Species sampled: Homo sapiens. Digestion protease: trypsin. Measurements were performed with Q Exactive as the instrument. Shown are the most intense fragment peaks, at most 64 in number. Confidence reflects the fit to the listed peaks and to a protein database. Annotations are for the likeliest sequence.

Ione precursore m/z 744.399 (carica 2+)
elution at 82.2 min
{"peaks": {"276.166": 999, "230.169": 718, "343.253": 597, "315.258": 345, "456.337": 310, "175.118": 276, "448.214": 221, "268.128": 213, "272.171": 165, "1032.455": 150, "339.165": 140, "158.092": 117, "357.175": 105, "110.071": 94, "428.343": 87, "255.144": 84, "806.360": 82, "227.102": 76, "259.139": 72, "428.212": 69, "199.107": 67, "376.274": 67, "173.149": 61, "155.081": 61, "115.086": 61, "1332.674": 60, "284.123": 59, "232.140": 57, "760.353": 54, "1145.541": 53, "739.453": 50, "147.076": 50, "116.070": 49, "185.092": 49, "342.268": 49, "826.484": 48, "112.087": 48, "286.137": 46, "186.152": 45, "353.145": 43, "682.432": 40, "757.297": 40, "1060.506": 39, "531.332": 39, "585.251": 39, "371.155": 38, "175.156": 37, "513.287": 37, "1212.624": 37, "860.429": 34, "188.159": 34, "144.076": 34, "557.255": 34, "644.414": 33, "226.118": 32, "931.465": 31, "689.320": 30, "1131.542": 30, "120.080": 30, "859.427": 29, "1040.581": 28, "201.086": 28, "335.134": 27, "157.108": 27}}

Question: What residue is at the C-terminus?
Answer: Arginine (R)

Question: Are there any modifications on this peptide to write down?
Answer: Yes, this peptide has a TMT 6/10/11-plex tag on the N-terminus.

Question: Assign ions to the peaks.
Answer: 276.166 = y2 | 230.169 = tag ion | 343.253 = b1 | 315.258 = a1 | 456.337 = b2 | 175.118 = y1 | 448.214 = y4 | 1032.455 = y10 | 158.092 = y1-NH3 | 428.343 = a2 | 806.360 = y8 | 227.102 = PE internal | 259.139 = y2-NH3 | 199.107 = PE-CO internal | 284.123 = PEG internal | 1145.541 = y11 | 739.453 = b5 | 826.484 = b6 | 112.087 = R-NH3 immonium | 682.432 = b4 | 585.251 = PEGSVD internal | 371.155 = PEGS internal | 1212.624 = b10 | 1040.581 = b8 | 157.108 = y1-H2O

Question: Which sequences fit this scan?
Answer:
  [+229.1629]-LLPEGSVDGDTR | 0.99